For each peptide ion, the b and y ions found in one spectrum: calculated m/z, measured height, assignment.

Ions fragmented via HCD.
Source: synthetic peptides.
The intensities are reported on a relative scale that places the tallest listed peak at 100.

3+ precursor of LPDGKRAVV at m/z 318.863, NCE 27
- 118.086 , 5 [y1]
- 315.208 , 16 [y6^2+]
- 372.722 , 17 [y7^2+]
- 421.248 , 100 [y8^2+]
- 444.293 , 4 [y4]
- 572.388 , 2 [y5]
- 629.409 , 42 [y6]
- 744.436 , 48 [y7]

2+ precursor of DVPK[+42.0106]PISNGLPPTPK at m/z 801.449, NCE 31
- 147.113 , 4 [y1]
- 215.103 , 1 [b2]
- 244.166 , 11 [y2]
- 442.266 , 1 [y4]
- 482.261 , 2 [b4]
- 539.319 , 70 [y5]
- 560.822 , 4 [y11^2+]
- 645.874 , 8 [y12^2+]
- 694.401 , 38 [y13^2+]
- 709.424 , 10 [y7]
- 910.499 , 8 [y9]
- 1023.583 , 2 [y10]
- 1120.636 , 100 [y11]
- 1290.742 , 1 [y12]
- 1387.794 , 9 [y13]

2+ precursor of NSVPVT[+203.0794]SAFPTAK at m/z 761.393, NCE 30
- 147.113 , 1 [y1]
- 202.082 , 56 [b2]
- 218.150 , 3 [y2]
- 301.151 , 100 [b3]
- 319.198 , 1 [y3]
- 416.250 , 90 [y4]
- 563.319 , 39 [y5]
- 611.322 , 3 [y10^2+]
- 634.356 , 17 [y6]
- 721.388 , 23 [y7]
- 1025.515 , 3 [y8]
- 1124.583 , 1 [y9]
- 1221.636 , 80 [y10]
- 1320.705 , 3 [y11]

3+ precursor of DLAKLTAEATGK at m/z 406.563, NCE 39
- 147.113 , 100 [y1]
- 204.134 , 68 [y2]
- 229.118 , 24 [b2]
- 300.155 , 8 [b3]
- 305.182 , 69 [y3]
- 357.213 , 3 [b7^2+]
- 376.219 , 41 [y4]
- 428.250 , 4 [b4]
- 505.262 , 21 [y5]
- 541.334 , 8 [b5]
- 576.299 , 15 [y6]
- 642.382 , 5 [b6]
- 677.346 , 19 [y7]
- 790.430 , 17 [y8]

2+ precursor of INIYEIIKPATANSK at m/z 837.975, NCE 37
- 147.113 , 6 [y1]
- 228.134 , 100 [b2]
- 234.145 , 9 [y2]
- 341.218 , 19 [b3]
- 348.188 , 10 [y3]
- 419.225 , 6 [y4]
- 504.282 , 2 [b4]
- 591.310 , 4 [y6]
- 633.324 , 8 [b5]
- 667.869 , 2 [y12^2+]
- 688.362 , 69 [y7]
- 746.408 , 3 [b6]
- 816.457 , 20 [y8]
- 929.541 , 12 [y9]
- 1042.625 , 6 [y10]
- 1171.668 , 6 [y11]
- 1334.731 , 5 [y12]

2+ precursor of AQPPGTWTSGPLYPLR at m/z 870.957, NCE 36
- 175.119 , 15 [y1]
- 200.103 , 16 [b2]
- 385.256 , 22 [y3]
- 548.319 , 7 [y4]
- 722.883 , 16 [y13^2+]
- 758.456 , 12 [y6]
- 771.409 , 100 [y14^2+]
- 815.477 , 19 [y7]
- 902.509 , 31 [y8]
- 1003.557 , 36 [y9]
- 1189.636 , 19 [y10]
- 1290.684 , 4 [y11]
- 1347.706 , 16 [y12]
- 1444.758 , 19 [y13]
- 1541.811 , 11 [y14]

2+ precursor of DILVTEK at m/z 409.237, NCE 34
- 147.113 , 57 [y1]
- 229.118 , 38 [b2]
- 276.155 , 29 [y2]
- 342.202 , 4 [b3]
- 377.203 , 100 [y3]
- 476.271 , 44 [y4]
- 589.356 , 77 [y5]

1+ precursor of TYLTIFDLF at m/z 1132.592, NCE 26
- 265.118 , 29 [b2]
- 378.202 , 29 [b3]
- 479.250 , 100 [b4]
- 592.334 , 43 [b5]
- 854.429 , 79 [b7]
- 967.513 , 47 [b8]

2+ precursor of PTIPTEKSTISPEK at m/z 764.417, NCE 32
- 147.113 , 10 [y1]
- 199.108 , 45 [b2]
- 312.192 , 9 [b3]
- 373.208 , 24 [y3]
- 460.240 , 13 [y4]
- 608.825 , 47 [y11^2+]
- 665.367 , 11 [y12^2+]
- 674.372 , 4 [y6]
- 761.404 , 9 [y7]
- 889.499 , 6 [y8]
- 1018.542 , 6 [y9]
- 1119.589 , 9 [y10]
- 1155.626 , 5 [b11]
- 1216.642 , 100 [y11]
- 1329.726 , 3 [y12]
- 1430.774 , 3 [y13]

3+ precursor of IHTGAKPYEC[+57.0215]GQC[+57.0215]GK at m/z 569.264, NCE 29
- 147.113 , 3 [y1]
- 204.134 , 5 [y2]
- 251.150 , 54 [b2]
- 352.198 , 6 [b3]
- 353.206 , 1 [b7^2+]
- 355.141 , 1 [y6^2+]
- 364.165 , 5 [y3]
- 480.257 , 2 [b5]
- 499.259 , 1 [b9^2+]
- 549.245 , 6 [y5]
- 549.721 , 13 [y9^2+]
- 608.352 , 2 [b6]
- 613.768 , 7 [y10^2+]
- 649.287 , 3 [y11^2+]
- 677.798 , 19 [y12^2+]
- 709.276 , 9 [y6]
- 728.321 , 100 [y13^2+]
- 780.340 , 1 [b14^2+]
- 796.851 , 5 [y14^2+]
- 838.318 , 7 [y7]
- 1001.382 , 4 [y8]
- 1098.434 , 29 [y9]

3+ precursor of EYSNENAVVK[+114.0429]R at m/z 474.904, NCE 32
- 175.119 , 14 [y1]
- 258.666 , 5 [y3^2+]
- 293.113 , 2 [b2]
- 308.200 , 3 [y4^2+]
- 417.257 , 27 [y2]
- 494.188 , 2 [b4]
- 516.325 , 100 [y3]
- 565.799 , 1 [y9^2+]
- 615.394 , 43 [y4]
- 623.231 , 4 [b5]
- 686.431 , 20 [y5]
- 737.274 , 2 [b6]
- 800.474 , 11 [y6]
- 808.311 , 3 [b7]
- 929.516 , 3 [y7]

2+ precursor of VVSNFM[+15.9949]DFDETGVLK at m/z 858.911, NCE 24
- 147.113 , 12 [y1]
- 199.144 , 39 [b2]
- 260.197 , 29 [y2]
- 286.176 , 10 [b3]
- 359.265 , 2 [y3]
- 400.219 , 8 [b4]
- 416.287 , 13 [y4]
- 517.334 , 15 [y5]
- 547.287 , 14 [b5]
- 585.771 , 3 [y10^2+]
- 646.377 , 12 [y6]
- 659.305 , 41 [y11^2+]
- 694.323 , 7 [b6]
- 716.327 , 17 [y12^2+]
- 759.843 , 100 [y13^2+]
- 761.404 , 26 [y7]
- 809.377 , 16 [y14^2+]
- 908.472 , 21 [y8]
- 956.418 , 3 [b8]
- 1023.499 , 43 [y9]
- 1071.445 , 3 [b9]
- 1170.535 , 53 [y10]
- 1200.488 , 2 [b10]
- 1301.535 , 2 [b11]
- 1317.603 , 29 [y11]
- 1358.557 , 2 [b12]
- 1431.646 , 13 [y12]
- 1457.625 , 4 [b13]
- 1518.678 , 47 [y13]
- 1570.709 , 1 [b14]